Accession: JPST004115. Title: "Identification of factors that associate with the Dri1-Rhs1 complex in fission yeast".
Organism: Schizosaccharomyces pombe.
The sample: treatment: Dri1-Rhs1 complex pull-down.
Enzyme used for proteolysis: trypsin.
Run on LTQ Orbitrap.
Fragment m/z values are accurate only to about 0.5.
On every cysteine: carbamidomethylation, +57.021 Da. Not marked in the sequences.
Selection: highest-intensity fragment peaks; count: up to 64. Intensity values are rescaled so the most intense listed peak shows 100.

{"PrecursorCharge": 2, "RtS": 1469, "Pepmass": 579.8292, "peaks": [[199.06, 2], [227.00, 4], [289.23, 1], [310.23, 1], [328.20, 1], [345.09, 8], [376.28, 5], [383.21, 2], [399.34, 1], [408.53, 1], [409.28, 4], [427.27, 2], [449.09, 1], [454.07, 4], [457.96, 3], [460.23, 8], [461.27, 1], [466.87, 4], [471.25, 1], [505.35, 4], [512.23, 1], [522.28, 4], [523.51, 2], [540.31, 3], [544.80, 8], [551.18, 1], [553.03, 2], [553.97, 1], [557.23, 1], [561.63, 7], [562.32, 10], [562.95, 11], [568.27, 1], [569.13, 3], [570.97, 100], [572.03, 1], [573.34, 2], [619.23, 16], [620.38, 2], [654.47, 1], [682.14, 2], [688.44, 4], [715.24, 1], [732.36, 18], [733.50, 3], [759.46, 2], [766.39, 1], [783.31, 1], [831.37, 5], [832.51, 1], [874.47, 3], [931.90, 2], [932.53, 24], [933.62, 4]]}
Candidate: ILTVINESNR
Conf.: almost certain
Mods: none
Precursor mass error: +2.9 ppm
Intensity explained: 65%
Cleavages seen: 6 of 9
Source protein: Large ribosomal subunit protein uL29 (rpl35, O74904)
Position in protein: 56-65
Observed mass: 1157.644 Da
Order not shown by the fragments: S8-R10
What each peak is:
b2: 227.00
y3: 376.28
b4-H2O: 409.28
y8(2+): 466.87
y4: 505.35
b5-H2O: 522.28
b5: 540.31
precursor-H2O(2+): 570.97
y5: 619.23
y5+i: 620.38
y6: 732.36
y6+i: 733.50
y7: 831.37
y7+i: 832.51
y8: 932.53
y8+i: 933.62